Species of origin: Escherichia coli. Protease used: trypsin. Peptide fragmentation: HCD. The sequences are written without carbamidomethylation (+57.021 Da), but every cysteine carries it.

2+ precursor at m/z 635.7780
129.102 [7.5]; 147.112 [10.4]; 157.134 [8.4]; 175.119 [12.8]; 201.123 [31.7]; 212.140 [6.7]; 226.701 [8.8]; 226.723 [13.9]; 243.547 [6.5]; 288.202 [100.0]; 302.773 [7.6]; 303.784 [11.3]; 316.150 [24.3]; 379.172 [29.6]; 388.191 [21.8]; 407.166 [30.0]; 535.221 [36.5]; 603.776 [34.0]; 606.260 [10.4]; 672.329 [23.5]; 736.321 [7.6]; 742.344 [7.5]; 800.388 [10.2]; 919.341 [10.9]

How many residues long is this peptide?
11 residues.

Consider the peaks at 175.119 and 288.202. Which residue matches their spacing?
Observed difference: 113.083. Matching residue: leucine or isoleucine (L/I). Residue mass: 113.084.

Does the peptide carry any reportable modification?
Yes. Mods: cyclisation to pyroglutamate on the N-terminus and oxidation on M7.

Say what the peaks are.
175.119: y1 +R | 288.202: y2 +I | 736.321: y6 | 407.166: b4 | 535.221: b5 +Q | 606.260: b6 +A | 672.329: y6-CH4SO | 800.388: y7-CH4SO | 379.172: a4 | 603.776: precursor-CH4SO 2+

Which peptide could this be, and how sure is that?
(pyro)-QGTHQAM(ox)DDIR, probability 0.99

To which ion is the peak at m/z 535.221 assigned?
That's b5 at m/z 535.221, in other words the first 5 residues (QGTHQ), charge 1+.